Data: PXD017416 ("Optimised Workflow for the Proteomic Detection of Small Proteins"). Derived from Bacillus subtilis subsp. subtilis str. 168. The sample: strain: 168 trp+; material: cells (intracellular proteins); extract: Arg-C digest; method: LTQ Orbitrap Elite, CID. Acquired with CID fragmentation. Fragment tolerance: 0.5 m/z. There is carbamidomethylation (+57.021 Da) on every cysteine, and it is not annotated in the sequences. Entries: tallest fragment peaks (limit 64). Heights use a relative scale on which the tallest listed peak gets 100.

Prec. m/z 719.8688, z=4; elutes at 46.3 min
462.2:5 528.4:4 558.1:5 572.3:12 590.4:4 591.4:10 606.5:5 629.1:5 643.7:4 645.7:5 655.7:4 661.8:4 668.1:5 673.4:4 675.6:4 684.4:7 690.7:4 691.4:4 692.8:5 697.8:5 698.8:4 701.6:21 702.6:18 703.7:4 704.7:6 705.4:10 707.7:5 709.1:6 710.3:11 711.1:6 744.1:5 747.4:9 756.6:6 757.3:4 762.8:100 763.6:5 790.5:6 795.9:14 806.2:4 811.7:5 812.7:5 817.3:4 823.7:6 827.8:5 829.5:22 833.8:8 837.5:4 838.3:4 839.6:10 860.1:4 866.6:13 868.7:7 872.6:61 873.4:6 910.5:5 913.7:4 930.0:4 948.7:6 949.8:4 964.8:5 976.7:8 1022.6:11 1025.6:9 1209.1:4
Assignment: MKTVKVNIVTPDGPVYDADIEMVSVR
Assignment confidence: probable, 90%
Theoretical neutral mass: 2875.4824 Da | Error: -12.6 ppm | Matched intensity: 25% | Source protein: ATP synthase epsilon chain (atpC, P37812) | Location: 1-26 | Protein's organism: Bacillus subtilis | Residues the ladder does not order: M1-G13, P14-V15, Y16-D19, I20-E21, M22-R26
Annotated peaks:
591.4  y5
747.4  y13(2+)
790.5  b15(2+)
1022.6  b19(2+)
762.8  b21(3+)
839.6  y23(3+) or b23(3+)